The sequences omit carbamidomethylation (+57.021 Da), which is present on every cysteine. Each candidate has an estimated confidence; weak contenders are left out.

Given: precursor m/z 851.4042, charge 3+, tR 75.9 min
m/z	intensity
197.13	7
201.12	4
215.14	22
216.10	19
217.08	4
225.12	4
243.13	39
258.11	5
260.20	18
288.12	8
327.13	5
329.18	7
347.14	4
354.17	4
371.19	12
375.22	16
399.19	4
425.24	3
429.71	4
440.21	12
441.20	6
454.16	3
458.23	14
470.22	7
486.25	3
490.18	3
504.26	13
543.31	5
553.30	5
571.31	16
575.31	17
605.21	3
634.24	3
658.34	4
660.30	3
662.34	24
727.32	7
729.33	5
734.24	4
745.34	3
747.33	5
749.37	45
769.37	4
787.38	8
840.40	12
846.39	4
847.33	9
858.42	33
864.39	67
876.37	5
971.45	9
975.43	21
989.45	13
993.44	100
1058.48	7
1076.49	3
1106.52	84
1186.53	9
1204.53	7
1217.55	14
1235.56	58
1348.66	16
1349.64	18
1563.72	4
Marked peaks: 260.20 y2 | 375.22 y3 | 504.26 y4 | 575.31 y5 | 662.34 y6 | 749.37 y7 | 864.39 y8 | 993.44 y9 | 1106.52 y10 | 1235.56 y11 | 1348.66 y12 | 1563.72 y14 | 243.13 b2 | 371.19 b3 | 458.23 b4 | 571.31 b5 | 658.34 b6 | 787.38 b7 | 858.42 b8 | 989.45 b9 | 1076.49 b10 | 1204.53 b11 | 486.25 y4-18 | 846.39 y8-18 | 975.43 y9-18 | 1217.55 y11-18 | 225.12 b2-18 | 354.17 b3-17 | 440.21 b4-18 | 441.20 b4-17 | 553.30 b5-18 | 769.37 b7-18 | 840.40 b8-18 | 971.45 b9-18 | 1058.48 b10-18 | 1186.53 b11-18 | 215.14 a2 | 543.31 a5 | 201.12 internal SL | 216.10 internal QS | 217.08 internal SE | 258.11 internal EQ | 288.12 internal SEA | 329.18 internal QSL | 347.14 internal MSQ
Potential peptides:
  IEQSLSEAMSQLEIEDSSAEDLK	near certain, 99%
Modifications: none
Chemical formula: C105H174N26O45S
Monoisotopic mass: 2551.1847 Da
Mass error: +2.4 ppm
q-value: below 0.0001
Protein match: non-chaperonin molecular chaperone ATPase (SMACR_04972, A0A8S8ZGD3)
Protein positions: 660-682
Protein's organism: Sordaria macrospora
Neutral mass: 2551.191 Da
Residues whose order the peaks leave open: I1-E2, L22-K23

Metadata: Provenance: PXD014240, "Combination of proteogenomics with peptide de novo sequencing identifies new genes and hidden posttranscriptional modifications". Sample source (organism): Sordaria macrospora. Sample conditions: strain: R19027 (wild type); genotype: wild type; genome: PRJNA391581; material: mycelium; time: 7 days; medium: BMM liquid medium; method: trypsin digestion, pH 8. Protease for the digest: trypsin.